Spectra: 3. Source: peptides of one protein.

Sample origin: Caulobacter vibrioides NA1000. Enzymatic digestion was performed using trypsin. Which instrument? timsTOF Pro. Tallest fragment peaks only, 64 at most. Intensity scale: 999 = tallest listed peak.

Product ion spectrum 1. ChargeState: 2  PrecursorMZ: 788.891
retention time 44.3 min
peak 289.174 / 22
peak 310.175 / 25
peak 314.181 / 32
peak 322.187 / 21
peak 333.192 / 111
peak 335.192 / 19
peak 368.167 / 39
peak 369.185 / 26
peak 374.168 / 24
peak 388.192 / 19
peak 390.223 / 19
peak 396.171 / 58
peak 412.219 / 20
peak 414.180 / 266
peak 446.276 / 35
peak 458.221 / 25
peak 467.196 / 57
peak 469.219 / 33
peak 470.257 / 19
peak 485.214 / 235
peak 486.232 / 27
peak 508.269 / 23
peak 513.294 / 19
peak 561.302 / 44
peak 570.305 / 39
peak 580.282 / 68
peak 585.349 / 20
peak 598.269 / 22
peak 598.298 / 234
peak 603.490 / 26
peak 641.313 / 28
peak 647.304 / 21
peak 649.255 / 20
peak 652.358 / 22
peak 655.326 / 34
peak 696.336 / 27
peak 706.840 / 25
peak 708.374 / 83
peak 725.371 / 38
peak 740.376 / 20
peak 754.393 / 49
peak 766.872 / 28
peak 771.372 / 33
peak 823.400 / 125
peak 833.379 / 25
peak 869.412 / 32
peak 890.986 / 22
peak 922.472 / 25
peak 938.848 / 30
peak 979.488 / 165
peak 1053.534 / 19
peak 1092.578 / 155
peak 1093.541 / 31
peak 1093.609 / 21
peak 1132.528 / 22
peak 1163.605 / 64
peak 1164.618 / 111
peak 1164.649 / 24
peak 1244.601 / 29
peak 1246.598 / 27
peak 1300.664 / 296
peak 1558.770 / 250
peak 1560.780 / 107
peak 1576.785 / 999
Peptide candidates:
1. EFHALGVDFDLWK (near certain, 99%)
Peak labels: int. HAL 322.187, y2 333.192, b3-H2O 396.171, b3 414.180, y3 446.276, b4-H2O 467.196, b4 485.214, y4 561.302, a5 570.305, b5-H2O 580.282, b5 598.298, b6 655.326, b12-H2O(2+) 706.840, y5 708.374, b7 754.393, y6 823.400, b8 869.412, y7 922.472, y8 979.488, y9 1092.578, y10 1163.605, b11 1244.601, y11 1300.664, prec 1576.785

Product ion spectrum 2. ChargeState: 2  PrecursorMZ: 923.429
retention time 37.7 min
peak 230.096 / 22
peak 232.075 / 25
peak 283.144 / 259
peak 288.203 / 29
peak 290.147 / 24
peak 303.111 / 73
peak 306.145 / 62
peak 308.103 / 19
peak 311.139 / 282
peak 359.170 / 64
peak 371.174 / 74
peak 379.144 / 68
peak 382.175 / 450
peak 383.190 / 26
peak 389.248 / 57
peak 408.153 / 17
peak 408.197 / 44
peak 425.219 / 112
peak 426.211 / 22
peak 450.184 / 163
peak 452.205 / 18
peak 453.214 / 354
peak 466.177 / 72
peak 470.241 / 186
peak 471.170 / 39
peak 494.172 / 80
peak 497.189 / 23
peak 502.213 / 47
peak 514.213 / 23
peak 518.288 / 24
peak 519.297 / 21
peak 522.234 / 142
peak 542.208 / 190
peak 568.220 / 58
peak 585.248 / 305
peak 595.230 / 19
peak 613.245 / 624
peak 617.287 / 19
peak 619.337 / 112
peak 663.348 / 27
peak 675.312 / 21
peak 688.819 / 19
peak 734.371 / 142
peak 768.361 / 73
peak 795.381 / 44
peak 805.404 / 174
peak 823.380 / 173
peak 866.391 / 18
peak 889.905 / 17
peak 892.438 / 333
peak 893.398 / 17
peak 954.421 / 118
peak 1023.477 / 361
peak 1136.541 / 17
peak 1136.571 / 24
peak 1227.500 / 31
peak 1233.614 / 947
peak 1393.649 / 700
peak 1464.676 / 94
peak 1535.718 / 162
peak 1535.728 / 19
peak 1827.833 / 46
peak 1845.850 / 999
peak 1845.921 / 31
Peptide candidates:
1. FYAAC(+57.02)PIMSADTETLR (near certain, 99%)
Peak labels: int. AC(+57.02) 232.075, a2 283.144, y2 288.203, int. AAC(+57.02) 303.111, int. YAA 306.145, b2 311.139, int. C(+57.02)PI 371.174, b3 382.175, y3 389.248, a4 425.219, b4 453.214, int. YAAC(+57.02) 466.177, int. C(+57.02)PIM 502.213, y4 518.288, a5 585.248, b5-H2O 595.230, b5 613.245, y5 619.337, y12-NH3(2+) 688.819, y6 734.371, y14(2+) 768.361, a7 795.381, y7 805.404, b7 823.380, y8 892.438, b8 954.421, y9 1023.477, y10 1136.571, b11 1227.500, y11 1233.614, y12 1393.649, y13 1464.676, y14 1535.718, prec 1845.850

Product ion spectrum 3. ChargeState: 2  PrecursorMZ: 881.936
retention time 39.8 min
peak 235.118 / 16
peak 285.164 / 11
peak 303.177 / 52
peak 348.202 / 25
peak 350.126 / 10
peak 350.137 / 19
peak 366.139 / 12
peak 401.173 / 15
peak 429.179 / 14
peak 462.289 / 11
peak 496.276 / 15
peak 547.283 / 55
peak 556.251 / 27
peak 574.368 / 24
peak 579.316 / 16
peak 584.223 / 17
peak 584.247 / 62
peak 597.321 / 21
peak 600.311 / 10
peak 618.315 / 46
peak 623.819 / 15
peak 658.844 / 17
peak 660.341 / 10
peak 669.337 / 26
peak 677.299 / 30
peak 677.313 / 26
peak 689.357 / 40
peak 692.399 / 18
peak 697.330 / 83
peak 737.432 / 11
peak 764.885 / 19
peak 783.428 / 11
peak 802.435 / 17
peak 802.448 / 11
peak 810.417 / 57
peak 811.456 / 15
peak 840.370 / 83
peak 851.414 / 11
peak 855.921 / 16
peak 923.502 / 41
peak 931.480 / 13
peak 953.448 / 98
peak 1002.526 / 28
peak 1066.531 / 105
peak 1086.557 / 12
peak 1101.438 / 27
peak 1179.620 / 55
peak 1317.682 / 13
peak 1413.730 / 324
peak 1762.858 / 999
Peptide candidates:
1. SFDPHLILYC(+57.02)VDQR (near certain, 99%)
Peak labels: int. PH 235.118, y2 303.177, int. PHL 348.202, b3 350.137, y3-NH3 401.173, b4-H2O 429.179, a5 556.251, int. PHLIL 574.368, b5 584.247, y10(2+) 658.844, a6 669.337, y5 677.299, b6 697.330, int. PHLILY 737.432, y12(2+) 764.885, b7 810.417, y6 840.370, b8 923.502, y7 953.448, y8 1066.531, b9 1086.557, y9 1179.620, y11 1413.730, prec 1762.858

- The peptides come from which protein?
  Arginine--tRNA ligase (argS, B8H4W0).

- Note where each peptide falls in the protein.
  EFHALGVDFDLWK (269-281), SFDPHLILYCVDQR (351-364), FYAACPIMSADTETLR (556-571).

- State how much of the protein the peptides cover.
  The sequence coverage is 43 of 600 residues, equal to 7%.